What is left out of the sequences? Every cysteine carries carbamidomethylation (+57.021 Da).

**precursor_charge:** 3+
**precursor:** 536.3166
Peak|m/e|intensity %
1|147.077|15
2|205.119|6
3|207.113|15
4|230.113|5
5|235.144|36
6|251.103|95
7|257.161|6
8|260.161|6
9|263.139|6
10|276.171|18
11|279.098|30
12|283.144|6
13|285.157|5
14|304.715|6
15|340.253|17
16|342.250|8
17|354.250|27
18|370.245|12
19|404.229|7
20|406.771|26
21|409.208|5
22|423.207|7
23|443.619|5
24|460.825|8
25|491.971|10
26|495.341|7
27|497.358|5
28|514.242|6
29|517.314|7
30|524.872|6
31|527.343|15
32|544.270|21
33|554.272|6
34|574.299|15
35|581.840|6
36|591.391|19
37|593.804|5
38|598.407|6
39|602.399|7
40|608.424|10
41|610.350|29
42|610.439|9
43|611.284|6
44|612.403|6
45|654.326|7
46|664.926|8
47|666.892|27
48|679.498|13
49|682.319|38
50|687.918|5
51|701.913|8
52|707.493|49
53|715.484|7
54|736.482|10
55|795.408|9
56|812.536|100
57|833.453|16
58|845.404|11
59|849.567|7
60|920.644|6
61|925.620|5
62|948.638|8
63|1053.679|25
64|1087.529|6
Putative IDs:
#1 DYFKGAIPIRKLVS 99%
Modified residues: none
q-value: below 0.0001
Source protein: C-C motif chemokine 17 (Ccl17, Q9WUZ6)
Protein's organism: Mus musculus
Observed mass: 1605.928 Da
Residues whose order the peaks leave open: D1-Y2, R10-L12, V13-S14
Annotation:
812.54  y7
251.10  a2
707.49  internal PIRKLV
682.32  b6
279.10  b2
406.77  y7(2+)
1053.68  y10
591.39  y11(2+)
276.17  internal FK
527.34  y10(2+)
370.25  internal KGAI
608.42  internal PIRKL
795.41  b7
664.93  y12(2+)
701.91  b12(2+)
602.40  y5
654.33  a6
404.23  internal FKGA
495.34  internal PIRK
715.48  y6
205.12  y2
611.28  b5
257.16  internal KGA
497.36  internal RKLV
443.62  y12(3+)
925.62  y8

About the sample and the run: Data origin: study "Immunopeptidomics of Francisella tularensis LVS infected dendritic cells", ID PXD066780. No protease was added before measurement. MS/MS acquired on Q Exactive.